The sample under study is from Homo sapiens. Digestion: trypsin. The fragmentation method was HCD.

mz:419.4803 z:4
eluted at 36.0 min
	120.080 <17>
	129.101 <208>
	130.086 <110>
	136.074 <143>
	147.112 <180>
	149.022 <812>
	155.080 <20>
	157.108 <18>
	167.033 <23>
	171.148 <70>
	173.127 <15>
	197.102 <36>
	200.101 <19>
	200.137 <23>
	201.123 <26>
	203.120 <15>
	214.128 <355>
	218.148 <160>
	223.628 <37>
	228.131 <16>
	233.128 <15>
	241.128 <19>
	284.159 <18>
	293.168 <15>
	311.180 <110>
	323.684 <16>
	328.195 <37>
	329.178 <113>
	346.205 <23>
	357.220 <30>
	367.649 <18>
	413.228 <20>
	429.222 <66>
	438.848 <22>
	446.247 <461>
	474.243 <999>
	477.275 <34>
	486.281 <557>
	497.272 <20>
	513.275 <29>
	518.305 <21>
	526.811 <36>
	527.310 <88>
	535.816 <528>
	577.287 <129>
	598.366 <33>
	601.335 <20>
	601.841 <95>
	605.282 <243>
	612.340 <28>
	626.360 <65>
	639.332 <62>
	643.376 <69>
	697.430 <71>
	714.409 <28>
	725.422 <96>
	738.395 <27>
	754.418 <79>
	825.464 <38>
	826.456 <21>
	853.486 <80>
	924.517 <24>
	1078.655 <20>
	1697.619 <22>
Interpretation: RGPYMVTRAPSIQAK, almost certain, 99%
Calculated monoisotopic mass: 1673.9035 Da
Error: -6.8 ppm
Bond coverage: 10 of 14
Protein match: Protein FAM219B (FAM219B, Q5XKK7)
Explained peaks: 147.112 [y1 +K], 218.148 [y2 +A], 346.205 [y3 +Q], 643.376 [y6 +PSI], 714.409 [y7 +A], 486.281 [y9++ +TR], 535.816 [y10++ +V], 601.335 [y11++ +M], 214.128 [b2 +RG], 311.180 [b3 +P], 474.243 [b4 +Y], 605.282 [b5 +M], 129.101 [y1-H2O], 130.086 [y1-NH3], 200.137 [y2-H2O], 201.123 [y2-NH3], 328.195 [y3-H2O], 329.178 [y3-NH3], 853.486 [y8-NH3], 477.275 [y9-H2O++], 526.811 [y10-H2O++], 197.102 [b2-NH3], 293.168 [b3-H2O], 446.247 [a4], 577.287 [a5], 155.080 [internal GP], 200.101 [internal QA], 357.220 [internal VTR], 136.074 [immonium Y]